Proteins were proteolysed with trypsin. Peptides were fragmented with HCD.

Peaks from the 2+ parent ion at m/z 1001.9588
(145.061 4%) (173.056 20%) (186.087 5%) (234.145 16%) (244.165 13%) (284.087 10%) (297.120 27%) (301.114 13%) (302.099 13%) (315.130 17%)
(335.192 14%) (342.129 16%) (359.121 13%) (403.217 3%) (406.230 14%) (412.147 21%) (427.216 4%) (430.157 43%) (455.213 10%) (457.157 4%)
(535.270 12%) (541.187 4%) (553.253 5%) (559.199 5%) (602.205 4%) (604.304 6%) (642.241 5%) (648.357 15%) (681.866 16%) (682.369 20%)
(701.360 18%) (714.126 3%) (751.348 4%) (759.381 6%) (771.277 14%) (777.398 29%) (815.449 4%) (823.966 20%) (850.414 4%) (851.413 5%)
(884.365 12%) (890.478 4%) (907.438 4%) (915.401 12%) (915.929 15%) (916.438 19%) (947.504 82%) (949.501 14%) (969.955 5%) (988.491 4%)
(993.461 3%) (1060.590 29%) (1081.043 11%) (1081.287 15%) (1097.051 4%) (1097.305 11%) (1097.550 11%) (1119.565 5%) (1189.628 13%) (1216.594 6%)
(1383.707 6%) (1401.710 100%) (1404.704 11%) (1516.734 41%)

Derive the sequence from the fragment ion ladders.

Given a precursor m/z of 1001.9588 and a charge of 2+, the neutral mass equals 2001.903 Da.

The y-ion series, read from the C-terminus, with a start of 19.018 (water plus a proton):
y2 234.145: +215.127 = possibly K + S (order not shown)
y3 335.192: +101.047 = T
y4 406.230: +71.038 = A
y5 535.270: +129.040 = E
y6 648.357: +113.087 = L/I
y7 777.398: +129.041 = E
y8 890.478: +113.080 = L/I
y9 947.504: +57.026 = G
y10 1060.590: +113.086 = L/I
y11 1189.628: +129.038 = E
y13 1401.710: +212.082 = possibly D + P (order not shown)
y14 1516.734: +115.024 = D
The last y ion falls 486.18 short of MH+, which corresponds to a stretch that the mass alone does not identify

b ladder, read from the N-terminal end, beginning with a proton (1.007):
b ion 173.056: +172.049 = possibly D + G (order not shown)
b ion 302.099: +129.043 = E
b ion 359.121: +57.022 = G
b ion 602.205: +243.084 = possibly D + Q, or E + N, or G + W (order not shown)

From b 359.121, y 1516.734 and the neutral mass: 128.06 = Q

Sequence with mass gaps: [gap 172.049]EGQD[gap 212.082]ELGLELEAT[gap 215.127]. I and L are not distinguished.

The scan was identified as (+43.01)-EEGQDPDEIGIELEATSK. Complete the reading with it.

(+43.01)-E weighs 172.048, for the gap of 172.049.
PD weighs 212.080, for the gap of 212.082.
SK weighs 215.127, for the gap of 215.127.
The peptide's calculated mass is 2001.901 Da.

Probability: 99%
Fragment ions: y2 234.145 | y3 335.192 | y4 406.230 | y5 535.270 | y6 648.357 | y7 777.398 | y8 890.478 | y9 947.504 | y10 1060.590 | y11 1189.628 | y13 1401.710 | y13²⁺ 701.360 | y14 1516.734 | y16²⁺ 851.413 | y17²⁺ 915.929 | b1 173.056 | b2 302.099 | b3 359.121 | b5 602.205 | y7-H2O 759.381 | y13-H2O 1383.707 | b2-H2O 284.087 | a1 145.061 | int GQ 186.087 | int EGQ-H2O 297.120 | int GQD 301.114 | int EGQ 315.130 | int PDE 342.129 | int EGQD 430.157 | int PDEI 455.213 | int DPDE 457.157 | y17²⁺ 13C 916.438